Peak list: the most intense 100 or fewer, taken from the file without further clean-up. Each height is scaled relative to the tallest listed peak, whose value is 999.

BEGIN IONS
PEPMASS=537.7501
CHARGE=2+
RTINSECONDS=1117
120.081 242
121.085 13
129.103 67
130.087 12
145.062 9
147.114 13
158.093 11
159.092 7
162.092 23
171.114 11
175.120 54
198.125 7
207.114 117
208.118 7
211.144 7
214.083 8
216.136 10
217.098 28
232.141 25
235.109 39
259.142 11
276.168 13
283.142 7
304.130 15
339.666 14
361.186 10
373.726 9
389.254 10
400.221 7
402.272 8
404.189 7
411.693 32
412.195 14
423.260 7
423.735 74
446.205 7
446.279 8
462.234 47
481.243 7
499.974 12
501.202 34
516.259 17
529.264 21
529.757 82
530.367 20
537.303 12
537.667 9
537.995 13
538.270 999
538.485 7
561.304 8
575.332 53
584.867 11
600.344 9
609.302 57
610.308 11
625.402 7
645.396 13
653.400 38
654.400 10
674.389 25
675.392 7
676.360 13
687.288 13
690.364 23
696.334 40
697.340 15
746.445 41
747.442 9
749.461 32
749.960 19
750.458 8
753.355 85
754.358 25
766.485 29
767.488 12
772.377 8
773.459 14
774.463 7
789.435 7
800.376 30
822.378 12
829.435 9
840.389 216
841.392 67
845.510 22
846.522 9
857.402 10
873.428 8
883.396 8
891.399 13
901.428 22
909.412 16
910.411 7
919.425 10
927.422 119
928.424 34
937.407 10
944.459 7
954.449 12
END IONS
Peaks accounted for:
y1	175.12
y2	232.14
y3	361.19
y4	462.23
y5	609.30
y6	696.33
y7	753.36
y8	840.39
y9	927.42
b2	235.11
y1-NH3	158.09
y6-H2O^2	339.67
y8-H2O	822.38
y8-H2O^2	411.69
y9-H2O	909.41
b2-H2O	217.10
b3-H2O	304.13
a2	207.11
int. SG	145.06
imm(F)	120.08
imm(F) isotope	121.09
a2 isotope	208.12
y8-H2O^2 isotope	412.20
y5 isotope	610.31
y6 isotope	697.34
y7 isotope	754.36
y8 isotope	841.39
y9-H2O isotope	910.41
y9 isotope	928.42
Proposed peptide: FSSGSFTEGR (99%)
Modified residues: none | Molecular formula: C46H67N13O17 | Explained intensity: 39% | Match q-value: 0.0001 | Order taken from the database: none

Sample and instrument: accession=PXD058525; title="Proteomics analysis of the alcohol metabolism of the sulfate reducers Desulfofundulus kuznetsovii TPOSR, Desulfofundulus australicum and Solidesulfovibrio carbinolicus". Proteins were subjected to digestion with trypsin. The peptide ions were fragmented by HCD; the mass spectrometer was Orbitrap Exploris 480.